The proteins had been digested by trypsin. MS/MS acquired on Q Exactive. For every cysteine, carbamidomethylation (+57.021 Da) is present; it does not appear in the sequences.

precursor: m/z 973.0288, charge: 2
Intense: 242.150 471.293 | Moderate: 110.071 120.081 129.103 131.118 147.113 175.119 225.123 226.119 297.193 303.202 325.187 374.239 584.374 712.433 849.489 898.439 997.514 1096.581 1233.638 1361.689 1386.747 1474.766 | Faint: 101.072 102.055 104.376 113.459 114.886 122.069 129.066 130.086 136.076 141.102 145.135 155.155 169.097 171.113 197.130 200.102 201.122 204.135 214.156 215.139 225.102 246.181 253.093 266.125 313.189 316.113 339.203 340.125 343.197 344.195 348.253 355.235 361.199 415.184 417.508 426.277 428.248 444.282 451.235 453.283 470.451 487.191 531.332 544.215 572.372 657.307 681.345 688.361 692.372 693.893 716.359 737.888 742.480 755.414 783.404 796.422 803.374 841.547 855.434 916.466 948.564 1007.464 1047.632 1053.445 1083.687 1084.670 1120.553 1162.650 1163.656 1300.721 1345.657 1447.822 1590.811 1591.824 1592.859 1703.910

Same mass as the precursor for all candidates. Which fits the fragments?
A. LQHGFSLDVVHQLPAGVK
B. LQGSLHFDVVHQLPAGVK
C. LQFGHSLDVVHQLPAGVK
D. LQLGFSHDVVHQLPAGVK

Option D, LQLGFSHDVVHQLPAGVK.

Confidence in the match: high, 90%
Fragment ions: 101.072 is immonium Q, 110.071 is immonium H, 120.081 is immonium F, 129.066 is AG internal, 129.103 is y1-18, 130.086 is y1-17, 141.102 is PA-28 internal, 147.113 is y1, 169.097 is PA internal, 171.113 is LG internal, 214.156 is a2, 225.123 is b2-17, 226.119 is PAG internal, 242.150 is b2, 246.181 is y2, 253.093 is HD internal, 266.125 is HQ internal, 303.202 is y3, 325.187 is PAGV internal, 339.203 is QLP internal, 340.125 is SHD internal, 355.235 is b3, 374.239 is y4, 471.293 is y5, 487.191 is FSHD internal, 584.374 is y6, 681.345 is b12^2, 712.433 is y7, 737.888 is b13^2, 755.414 is a7, 783.404 is b7, 849.489 is y8, 898.439 is b8, 948.564 is y9, 997.514 is b9, 1047.632 is y10, 1096.581 is b10, 1162.650 is y11, 1163.656 is y11+i, 1233.638 is b11, 1361.689 is b12, 1386.747 is y13, 1474.766 is b13, 1590.811 is y15, 1591.824 is y15+i, 1703.910 is y16